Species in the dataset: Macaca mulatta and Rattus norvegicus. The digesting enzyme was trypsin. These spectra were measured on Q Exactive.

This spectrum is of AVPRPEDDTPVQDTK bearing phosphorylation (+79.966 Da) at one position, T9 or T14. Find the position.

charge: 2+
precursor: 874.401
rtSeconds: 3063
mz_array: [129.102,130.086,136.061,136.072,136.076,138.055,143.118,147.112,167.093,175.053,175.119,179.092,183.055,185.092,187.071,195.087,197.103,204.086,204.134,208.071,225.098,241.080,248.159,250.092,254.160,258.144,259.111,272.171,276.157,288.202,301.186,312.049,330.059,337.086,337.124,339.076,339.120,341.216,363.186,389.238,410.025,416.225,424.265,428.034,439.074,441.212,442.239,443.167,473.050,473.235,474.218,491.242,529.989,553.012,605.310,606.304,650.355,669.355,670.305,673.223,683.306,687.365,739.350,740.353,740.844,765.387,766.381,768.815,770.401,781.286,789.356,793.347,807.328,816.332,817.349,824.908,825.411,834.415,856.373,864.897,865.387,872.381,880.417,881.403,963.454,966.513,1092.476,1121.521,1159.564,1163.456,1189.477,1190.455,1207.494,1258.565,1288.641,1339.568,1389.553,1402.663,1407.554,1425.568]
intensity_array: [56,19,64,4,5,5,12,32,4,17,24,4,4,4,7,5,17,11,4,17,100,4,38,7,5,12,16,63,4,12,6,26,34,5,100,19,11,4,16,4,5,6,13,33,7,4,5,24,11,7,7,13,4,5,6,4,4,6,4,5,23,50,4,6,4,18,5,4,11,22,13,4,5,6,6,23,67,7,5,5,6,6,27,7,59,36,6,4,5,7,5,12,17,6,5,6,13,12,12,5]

The residue carrying it is T9: AVPRPEDDT[+79.9663]PVQDTK. Supporting ion data: y2 at 248.159, y3 at 363.186 and y6 at 687.365. Fit: T9, not T14.

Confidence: confident, 99%
Labelled peaks:
- 129.102: y1-H2O
- 130.086: y1-NH3
- 143.118: a2
- 147.112: y1
- 248.159: y2
- 363.186: y3
- 424.265: b4
- 473.235: y4-H2O
- 474.218: y4-NH3
- 491.242: y4
- 650.355: b6
- 669.355: y6-H2O
- 687.365: y6
- 740.353: y13-H3PO4++
- 765.387: b7
- 770.401: y7-H3PO4
- 825.411: parent-H3PO4++
- 865.387: parent-H2O++
- 880.417: b8
- 963.454: b9-H3PO4
- 1159.564: b11-H3PO4
- 1402.663: b13-H3PO4